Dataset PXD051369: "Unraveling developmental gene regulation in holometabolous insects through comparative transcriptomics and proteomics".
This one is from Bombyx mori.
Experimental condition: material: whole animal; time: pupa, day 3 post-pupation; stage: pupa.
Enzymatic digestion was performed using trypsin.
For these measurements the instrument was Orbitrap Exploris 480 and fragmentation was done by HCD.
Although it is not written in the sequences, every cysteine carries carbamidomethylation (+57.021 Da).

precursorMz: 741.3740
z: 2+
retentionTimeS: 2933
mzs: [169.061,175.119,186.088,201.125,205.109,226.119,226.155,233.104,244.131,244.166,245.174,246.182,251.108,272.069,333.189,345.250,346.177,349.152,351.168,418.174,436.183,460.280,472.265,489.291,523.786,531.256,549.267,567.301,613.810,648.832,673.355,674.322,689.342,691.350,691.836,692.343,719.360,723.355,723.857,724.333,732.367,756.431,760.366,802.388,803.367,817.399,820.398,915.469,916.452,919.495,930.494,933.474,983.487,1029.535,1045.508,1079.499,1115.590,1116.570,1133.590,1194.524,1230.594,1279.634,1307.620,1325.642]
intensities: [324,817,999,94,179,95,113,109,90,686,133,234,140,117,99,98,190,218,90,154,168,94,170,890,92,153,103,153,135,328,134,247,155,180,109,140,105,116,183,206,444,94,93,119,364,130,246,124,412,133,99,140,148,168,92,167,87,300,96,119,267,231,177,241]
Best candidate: GQYSLLESDGTRR
Confidence in the match: almost certain, 99%
Alternatives: none in contention
Modified residues: none | Theoretical neutral mass: 1480.7270 Da | Precursor error: +4.3 ppm | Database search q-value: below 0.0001 | Observed mass: 1480.733 Da
Assigned peaks: 186.088 = b2 | 489.291 = y4 | 175.119 = y1 | 732.367 = prec-18(2+) | 916.452 = y8-17 | 803.367 = y7-17 | 648.832 = y11(2+) | 169.061 = b2-17 | 1116.570 = y10-17 | 674.322 = y6-17 | 820.398 = y7 | 1279.634 = y11-17 | 349.152 = b3 | 346.177 = y6(2+) | 691.350 = y6 | 1307.620 = b12 | 472.265 = y4-17 | 436.183 = b4 | 1029.535 = y9-17 | 418.174 = b4-18 | 531.256 = b5-18 | 567.301 = y10(2+) | 933.474 = y8 | 915.469 = y8-18 | 802.388 = y7-18 | 549.267 = b5 | 1133.590 = y10 | 201.125 = int SL | 523.786 = y9(2+) | 1115.590 = y10-18